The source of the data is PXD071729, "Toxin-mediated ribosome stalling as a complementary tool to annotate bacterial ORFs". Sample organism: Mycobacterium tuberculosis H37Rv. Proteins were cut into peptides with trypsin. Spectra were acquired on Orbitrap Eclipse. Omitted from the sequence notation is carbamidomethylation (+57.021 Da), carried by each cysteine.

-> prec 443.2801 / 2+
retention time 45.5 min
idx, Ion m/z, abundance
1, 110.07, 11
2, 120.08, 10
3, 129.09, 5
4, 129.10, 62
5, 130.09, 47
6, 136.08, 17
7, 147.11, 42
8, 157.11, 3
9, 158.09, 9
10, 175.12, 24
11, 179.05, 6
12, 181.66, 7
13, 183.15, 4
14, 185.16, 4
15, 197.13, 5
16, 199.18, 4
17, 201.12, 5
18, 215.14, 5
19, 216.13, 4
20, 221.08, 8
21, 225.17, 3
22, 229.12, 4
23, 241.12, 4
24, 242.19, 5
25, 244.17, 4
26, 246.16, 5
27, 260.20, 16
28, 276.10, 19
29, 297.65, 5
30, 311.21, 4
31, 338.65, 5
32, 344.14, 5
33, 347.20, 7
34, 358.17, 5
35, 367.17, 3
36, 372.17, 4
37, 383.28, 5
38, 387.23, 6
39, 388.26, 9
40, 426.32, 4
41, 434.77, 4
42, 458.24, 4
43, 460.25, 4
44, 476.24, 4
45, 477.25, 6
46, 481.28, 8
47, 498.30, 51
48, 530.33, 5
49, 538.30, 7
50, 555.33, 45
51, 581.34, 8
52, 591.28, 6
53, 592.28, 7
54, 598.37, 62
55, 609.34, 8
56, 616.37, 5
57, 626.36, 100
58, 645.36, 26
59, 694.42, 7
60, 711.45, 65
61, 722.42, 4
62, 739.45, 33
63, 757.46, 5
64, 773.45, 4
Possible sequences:
#1 RLIDGALK 0.99
Calculated mass: 884.5444 Da
Mass error: +1.5 ppm
Share of listed intensity explained: 67%
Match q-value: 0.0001
From protein: Conserved protein TB16.3 (TB16.3, O53519)
Taxon: Mycobacterium tuberculosis
Fragment matches: y1-H2O at 129.10, y1-NH3 at 130.09, y1 at 147.11, internal ID-CO at 201.12, internal ID at 229.12, y2-H2O at 242.19, y2 at 260.20, b3 at 383.28, y4 at 388.26, prec-NH3 2+ at 434.77, b4-NH3 at 481.28, b4 at 498.30, b5-NH3 at 538.30, b5 at 555.33, a6 at 598.37, b6-NH3 at 609.34, y6 at 616.37, b6 at 626.36, a7 at 711.45, b7-NH3 at 722.42, b7 at 739.45